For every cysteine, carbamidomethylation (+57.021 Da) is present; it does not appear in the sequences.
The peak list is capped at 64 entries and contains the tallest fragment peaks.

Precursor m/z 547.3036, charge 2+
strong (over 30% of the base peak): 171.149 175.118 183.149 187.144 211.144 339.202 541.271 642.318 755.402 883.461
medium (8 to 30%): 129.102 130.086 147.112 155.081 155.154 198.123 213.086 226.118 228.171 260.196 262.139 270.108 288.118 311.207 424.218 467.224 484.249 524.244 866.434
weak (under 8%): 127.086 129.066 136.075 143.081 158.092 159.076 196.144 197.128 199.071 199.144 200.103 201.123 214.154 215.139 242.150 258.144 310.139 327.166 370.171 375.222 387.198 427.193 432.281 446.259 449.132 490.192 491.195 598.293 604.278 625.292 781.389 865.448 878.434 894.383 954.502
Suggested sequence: (+26.02)-IAQITGPPDR
P(correct): 90%
Mods: an acetaldehyde adduct on the N-terminus; Calculated monoisotopic mass: 1092.5928 Da; Precursor error: -0.1 ppm; Protein match: Far upstream element-binding protein 1 (FUBP1, Q96AE4); Position in protein: 322-331; Taxon: Homo sapiens; Precursor neutral mass: 1092.593 Da
Peak annotations:
y6: 642.318
a2: 183.149
b2: 211.144
y1: 175.118
b3: 339.202
y7: 755.402
y8: 883.461
y5: 541.271
internal IT-28: 187.144
y4: 484.249
y4-17: 467.224
y8-17: 866.434
y5-17: 524.244
internal PD: 213.086
internal GP: 155.081
a3: 311.207
y3-17: 370.171
y8-18: 865.448
internal QI-28: 214.154
internal GP-28: 127.086
internal TG: 159.076
internal AQ: 200.103
y3: 387.198
y6-17: 625.292
internal QI: 242.150
y1-17: 158.092
internal IT: 215.139
internal IT-18: 197.128
y9: 954.502
internal PPD: 310.139

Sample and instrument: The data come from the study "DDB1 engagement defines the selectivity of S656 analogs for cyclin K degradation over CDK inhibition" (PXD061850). Species: Homo sapiens. The study characterises S656, a molecular glue degrader that drives CRL4-dependent degradation of cyclin K, found in a phenotypic screen of primary acute myeloid leukemia specimens. Whole-proteome mass spectrometry compared OCI-AML5 cells treated for 5 hours with 8 µM S656 or DMSO vehicle in biological triplicate. Recorded for this sample: strain: OCI-AML5; material: cells. Digest: trypsin. How were the spectra acquired? On Q Exactive HF, using HCD.